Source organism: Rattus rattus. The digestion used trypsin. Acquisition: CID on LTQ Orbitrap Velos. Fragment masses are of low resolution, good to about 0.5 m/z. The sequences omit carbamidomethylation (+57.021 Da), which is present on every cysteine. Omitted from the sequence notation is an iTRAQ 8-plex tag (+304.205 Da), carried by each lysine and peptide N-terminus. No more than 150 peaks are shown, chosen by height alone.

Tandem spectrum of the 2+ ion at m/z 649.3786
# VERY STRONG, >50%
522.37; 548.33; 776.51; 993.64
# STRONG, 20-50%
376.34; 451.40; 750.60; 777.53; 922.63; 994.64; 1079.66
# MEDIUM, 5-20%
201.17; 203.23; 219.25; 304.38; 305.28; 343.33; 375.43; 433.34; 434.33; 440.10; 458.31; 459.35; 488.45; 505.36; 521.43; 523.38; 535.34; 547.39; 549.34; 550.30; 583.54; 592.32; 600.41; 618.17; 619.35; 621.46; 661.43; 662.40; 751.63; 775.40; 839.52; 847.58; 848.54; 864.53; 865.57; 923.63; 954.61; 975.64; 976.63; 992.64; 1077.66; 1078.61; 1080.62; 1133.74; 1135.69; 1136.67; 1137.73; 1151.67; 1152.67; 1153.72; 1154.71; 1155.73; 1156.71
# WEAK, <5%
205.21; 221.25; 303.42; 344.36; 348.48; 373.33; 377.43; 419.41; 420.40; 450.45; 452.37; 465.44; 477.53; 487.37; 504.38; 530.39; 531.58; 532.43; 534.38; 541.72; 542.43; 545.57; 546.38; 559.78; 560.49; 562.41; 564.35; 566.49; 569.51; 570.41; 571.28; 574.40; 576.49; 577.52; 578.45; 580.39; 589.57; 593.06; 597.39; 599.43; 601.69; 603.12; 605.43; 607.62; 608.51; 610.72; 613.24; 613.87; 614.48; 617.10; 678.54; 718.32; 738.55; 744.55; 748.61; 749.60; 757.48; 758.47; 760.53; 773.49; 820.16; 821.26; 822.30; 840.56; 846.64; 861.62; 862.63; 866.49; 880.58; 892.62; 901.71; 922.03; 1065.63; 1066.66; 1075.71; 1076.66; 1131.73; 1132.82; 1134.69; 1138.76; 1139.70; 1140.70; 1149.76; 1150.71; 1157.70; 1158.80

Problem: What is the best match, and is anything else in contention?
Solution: {"AGDIDAK": "firm"}

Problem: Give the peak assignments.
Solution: b1 (376.34) | b1 isotope (377.43) | y1-NH3 (434.33) | y1 (451.40) | y1 isotope (452.37) | y2-H2O (504.38) | y2-NH3 (505.36) | y2 (522.37) | y2 isotope (523.38) | b3-H2O (530.39) | b3 (548.33) | b3 isotope (549.34) | b4 (661.43) | b4 isotope (662.40) | y4 (750.60) | y4 isotope (751.63) | b5-H2O (758.47) | b5 (776.51) | b5 isotope (777.53) | b6 or y5-H2O (847.58) | y5 (865.57) | y5 isotope (866.49) | y6 (922.63) | y6 isotope (923.63)

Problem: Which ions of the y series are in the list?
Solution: y1, y2, y4, y5 and y6.

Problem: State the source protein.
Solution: Neurochondrin (Ncdn, O35095, Rattus norvegicus), residues 65 to 71.

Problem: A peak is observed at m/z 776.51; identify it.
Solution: Peak m/z 776.51 -> b5: the first 5 residues (AGDID), charge 1+.

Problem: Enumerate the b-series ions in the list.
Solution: b1, b3, b4 and b5.